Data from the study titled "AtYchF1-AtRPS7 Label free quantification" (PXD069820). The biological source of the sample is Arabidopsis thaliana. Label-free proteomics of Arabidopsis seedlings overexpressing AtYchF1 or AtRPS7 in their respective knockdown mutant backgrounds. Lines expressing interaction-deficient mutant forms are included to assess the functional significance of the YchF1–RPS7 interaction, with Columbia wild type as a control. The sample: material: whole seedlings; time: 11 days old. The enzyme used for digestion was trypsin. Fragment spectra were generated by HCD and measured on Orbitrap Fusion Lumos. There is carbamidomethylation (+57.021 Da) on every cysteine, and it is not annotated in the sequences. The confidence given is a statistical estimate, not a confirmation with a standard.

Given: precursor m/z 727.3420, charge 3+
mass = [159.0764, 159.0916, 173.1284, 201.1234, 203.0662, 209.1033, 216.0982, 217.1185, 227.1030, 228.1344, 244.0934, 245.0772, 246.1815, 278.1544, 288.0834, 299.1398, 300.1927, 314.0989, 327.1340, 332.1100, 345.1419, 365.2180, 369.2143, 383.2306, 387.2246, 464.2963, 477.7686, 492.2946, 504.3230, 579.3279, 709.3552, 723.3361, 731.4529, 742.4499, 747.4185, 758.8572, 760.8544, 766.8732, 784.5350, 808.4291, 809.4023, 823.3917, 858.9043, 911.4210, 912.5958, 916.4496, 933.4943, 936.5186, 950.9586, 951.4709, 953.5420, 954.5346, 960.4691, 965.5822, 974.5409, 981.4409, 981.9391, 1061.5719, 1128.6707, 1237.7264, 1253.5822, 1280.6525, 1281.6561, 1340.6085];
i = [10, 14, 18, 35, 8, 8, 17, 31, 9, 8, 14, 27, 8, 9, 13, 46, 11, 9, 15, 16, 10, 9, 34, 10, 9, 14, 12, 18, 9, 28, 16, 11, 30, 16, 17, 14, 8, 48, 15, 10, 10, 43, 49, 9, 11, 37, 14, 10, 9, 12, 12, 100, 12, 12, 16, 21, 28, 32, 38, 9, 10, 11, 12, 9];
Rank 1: IGIAHSPAWFEAHDLADSQD (90%)
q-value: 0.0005 | Precursor neutral mass: 2179.004 Da | Peptide ends: one end was not made by the enzyme
Peak identities:
m/z 159.09: imm. W
m/z 244.09: y(2)-H2O
m/z 245.08: y(2)-NH3
m/z 332.11: y(3)-NH3
m/z 492.29: b(5)
m/z 579.33: b(6)
m/z 709.36: b(13)++
m/z 747.42: b(8)
m/z 766.87: b(14)++
m/z 916.45: b(17)++
m/z 933.49: b(9)
m/z 950.96: b(18)-H2O++
m/z 1280.65: b(12)
m/z 1281.66: b(12) 13C